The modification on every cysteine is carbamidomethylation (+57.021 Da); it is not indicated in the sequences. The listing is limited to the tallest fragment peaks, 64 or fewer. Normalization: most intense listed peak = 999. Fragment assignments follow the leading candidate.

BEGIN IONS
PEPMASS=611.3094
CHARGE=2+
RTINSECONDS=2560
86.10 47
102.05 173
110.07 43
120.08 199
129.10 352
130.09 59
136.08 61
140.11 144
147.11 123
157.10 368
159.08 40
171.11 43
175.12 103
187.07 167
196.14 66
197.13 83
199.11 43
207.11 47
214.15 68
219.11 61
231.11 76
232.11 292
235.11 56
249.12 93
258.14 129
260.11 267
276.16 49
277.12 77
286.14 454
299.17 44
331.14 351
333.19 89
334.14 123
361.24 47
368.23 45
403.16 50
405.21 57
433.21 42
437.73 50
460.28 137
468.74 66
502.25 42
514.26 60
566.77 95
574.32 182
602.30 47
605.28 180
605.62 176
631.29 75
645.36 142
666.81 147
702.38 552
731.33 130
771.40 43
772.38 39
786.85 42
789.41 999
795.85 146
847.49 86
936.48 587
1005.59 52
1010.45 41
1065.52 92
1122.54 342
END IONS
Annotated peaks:
y7: 789.41
y8: 936.48
y6: 702.38
b3: 286.14
b2: 157.10
a2: 129.10
y10: 1122.54
imm. F: 120.08
y4: 574.32
imm. E: 102.05
internal GE: 187.07
y5: 645.36
y3: 460.28
a3: 258.14
internal GEF: 334.14
y1: 147.11
internal EF-CO: 249.12
y9: 1065.52
internal EF: 277.12
y8(2+): 468.74
y1-NH3: 130.09
a4: 405.21
internal FS: 235.11
y2: 276.16
precursor-H2O(2+): 602.30
internal FS-CO: 207.11
internal NK[Propionyl]: 299.17
y7-H2O: 771.40
b4: 433.21
internal GE-CO: 159.08
y7-NH3: 772.38
What it could be:
- VGEFSGANK[Propionyl]EK	probable
PTMs: propionylation on K9 | Explained intensity: 64% | Backbone bonds with an ion: 10 of 10 | Measured neutral mass: 1220.604 Da | Order not shown by the fragments: none

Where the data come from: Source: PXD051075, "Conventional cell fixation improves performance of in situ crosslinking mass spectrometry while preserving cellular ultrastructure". Species listed for the study: Escherichia coli and Homo sapiens. The digesting enzyme was trypsin. Peptides were fragmented with HCD and the spectra were recorded on Orbitrap Eclipse.